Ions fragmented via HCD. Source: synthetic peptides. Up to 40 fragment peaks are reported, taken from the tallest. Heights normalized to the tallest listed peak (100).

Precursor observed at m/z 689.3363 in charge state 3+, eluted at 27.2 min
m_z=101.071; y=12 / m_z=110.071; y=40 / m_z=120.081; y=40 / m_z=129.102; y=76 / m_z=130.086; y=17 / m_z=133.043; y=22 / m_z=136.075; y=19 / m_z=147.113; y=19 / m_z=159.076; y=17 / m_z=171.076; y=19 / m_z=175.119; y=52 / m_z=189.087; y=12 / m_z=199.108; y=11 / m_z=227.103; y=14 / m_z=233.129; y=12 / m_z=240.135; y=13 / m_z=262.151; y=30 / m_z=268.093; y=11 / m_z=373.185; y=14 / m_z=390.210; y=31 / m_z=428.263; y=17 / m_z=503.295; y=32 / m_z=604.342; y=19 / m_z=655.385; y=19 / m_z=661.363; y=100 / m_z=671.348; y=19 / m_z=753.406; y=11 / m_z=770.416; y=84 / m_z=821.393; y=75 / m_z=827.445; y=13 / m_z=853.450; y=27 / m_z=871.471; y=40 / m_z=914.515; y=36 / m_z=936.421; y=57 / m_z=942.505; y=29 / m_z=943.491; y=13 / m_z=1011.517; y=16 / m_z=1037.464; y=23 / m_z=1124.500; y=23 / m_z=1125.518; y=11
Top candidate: GTLRLNDTASTDC(cam)GTLQSR, 99%
Mods: carbamidomethylation on C13
Calculated monoisotopic mass: 2064.9858 Da
Explained intensity: 67%
Bonds covered: 15 of 18
Order taken from the database: G1-T2, L3-R4, L5-N6
Peak assignments: Q immonium = 101.071, C(cam) immonium = 133.043, b2 = 159.076, internal-ST-H2O = 171.076, y1 = 175.119, internal-ST = 189.087, y2 = 262.151, y3-NH3 = 373.185, y3 = 390.210, b4 = 428.263, y4 = 503.295, y5 = 604.342, b6 = 655.385, y6 = 661.363, b7 = 770.416, y7 = 821.393, b8-H2O = 853.450, b8 = 871.471, y8 = 936.421, b9 = 942.505, b10-H2O = 1011.517, y9 = 1037.464, y10 = 1124.500